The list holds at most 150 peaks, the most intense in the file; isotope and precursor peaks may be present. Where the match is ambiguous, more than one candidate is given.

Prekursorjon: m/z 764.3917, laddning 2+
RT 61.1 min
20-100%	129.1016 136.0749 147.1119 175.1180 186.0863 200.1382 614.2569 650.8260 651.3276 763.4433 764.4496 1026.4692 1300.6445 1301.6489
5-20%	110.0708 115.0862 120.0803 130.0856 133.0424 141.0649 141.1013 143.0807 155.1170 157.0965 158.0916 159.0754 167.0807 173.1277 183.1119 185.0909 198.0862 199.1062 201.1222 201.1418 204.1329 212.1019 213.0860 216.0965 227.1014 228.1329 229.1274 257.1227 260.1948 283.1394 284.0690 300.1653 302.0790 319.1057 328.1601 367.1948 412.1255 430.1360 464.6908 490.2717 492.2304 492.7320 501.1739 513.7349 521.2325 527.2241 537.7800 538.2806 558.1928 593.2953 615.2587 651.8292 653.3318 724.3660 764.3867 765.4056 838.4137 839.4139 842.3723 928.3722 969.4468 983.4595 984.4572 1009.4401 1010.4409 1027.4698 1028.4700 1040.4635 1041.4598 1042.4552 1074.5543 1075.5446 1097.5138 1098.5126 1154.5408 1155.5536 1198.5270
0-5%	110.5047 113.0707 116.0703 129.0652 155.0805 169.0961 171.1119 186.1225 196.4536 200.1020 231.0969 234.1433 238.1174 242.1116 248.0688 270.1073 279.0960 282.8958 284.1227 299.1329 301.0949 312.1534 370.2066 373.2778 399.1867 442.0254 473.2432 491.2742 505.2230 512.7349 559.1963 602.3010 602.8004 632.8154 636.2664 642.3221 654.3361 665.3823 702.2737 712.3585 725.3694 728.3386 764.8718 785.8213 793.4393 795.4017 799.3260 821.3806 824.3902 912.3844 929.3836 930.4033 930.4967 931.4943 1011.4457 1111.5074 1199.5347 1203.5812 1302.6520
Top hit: NIPEGSHQYELLK
How sure: high
Intensity explained: 40%
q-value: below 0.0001
Neutral mass: 1526.769 Da
Peak assignments: 147.1119 is y1, 260.1948 is y2, 373.2778 is y3, 665.3823 is y5, 793.4393 is y6, 930.4967 is y7, 1074.5543 is y9, 537.7800 is y9++, 1203.5812 is y10, 602.3010 is y10++, 1300.6445 is y11, 650.8260 is y11++, 228.1329 is b2, 513.7349 is b9++, 129.1016 is y1-H2O, 130.0856 is y1-NH3, 593.2953 is y10-H2O++, 1009.4401 is b9-NH3, 505.2230 is b9-NH3++, 200.1382 is a2, 764.3867 is precursor++, 284.1227 is int PEG, 636.2664 is int PEGSHQ, 110.0708 is imm. H, 136.0749 is imm. Y, 201.1418 is a2 iso1, 538.2806 is y9++ iso1, 602.8004 is y10++ iso1, 651.3276 is y11++ iso1, 651.8292 is y11++ iso2, 931.4943 is y7 iso1, 1010.4409 is b9-NH3 iso1, 1011.4457 is b9-NH3 iso2, 1301.6489 is y11 iso1, 1302.6520 is y11 iso2

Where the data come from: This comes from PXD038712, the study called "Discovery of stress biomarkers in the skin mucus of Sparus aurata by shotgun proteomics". The material is from Sparus aurata. Conditions of this sample: material: skin mucus; treatment: hypoxia. The peptides result from digestion with trypsin. The instrument was Q Exactive.